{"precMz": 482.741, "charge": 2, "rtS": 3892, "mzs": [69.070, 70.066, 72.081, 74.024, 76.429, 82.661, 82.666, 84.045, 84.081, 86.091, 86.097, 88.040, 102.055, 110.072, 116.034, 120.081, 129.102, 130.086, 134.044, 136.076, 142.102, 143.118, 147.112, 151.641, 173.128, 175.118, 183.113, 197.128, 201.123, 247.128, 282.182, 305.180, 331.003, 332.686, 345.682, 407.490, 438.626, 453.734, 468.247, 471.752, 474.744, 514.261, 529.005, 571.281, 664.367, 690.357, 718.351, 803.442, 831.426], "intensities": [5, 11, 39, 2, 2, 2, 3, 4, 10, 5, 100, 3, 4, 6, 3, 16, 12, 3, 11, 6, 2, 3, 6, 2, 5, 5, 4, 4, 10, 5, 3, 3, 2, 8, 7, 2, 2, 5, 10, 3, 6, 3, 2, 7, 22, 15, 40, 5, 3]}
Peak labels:
y1 +D: 134.044
y2 +I: 247.128
b4: 514.261
b5 +G: 571.281
b6 +F: 718.351
b7 +I: 831.426
y1-H2O: 116.034
a6: 690.357
a7: 803.442
immonium E-H2O: 84.045
immonium L/I: 86.097
immonium D: 88.040
immonium E: 102.055
immonium F: 120.081
Interpretation: LREDGFID - very likely, 95%
Explained intensity: 49%
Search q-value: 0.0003
Source protein: YtkD (BATR1942_13095, A0ABN3ZH54)
Taxon: Bacillus atrophaeus
Residues whose order the peaks leave open: L1-D4

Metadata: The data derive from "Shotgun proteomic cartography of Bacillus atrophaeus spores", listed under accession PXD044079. In terms of species, the sample is from Bacillus atrophaeus ATCC 9372. Conditions of this sample: strain: ATCC 9372; material: spores; extract: SDS-PAGE single band, trypsin digest. The enzyme used for digestion was trypsin. MS used: Q Exactive HF.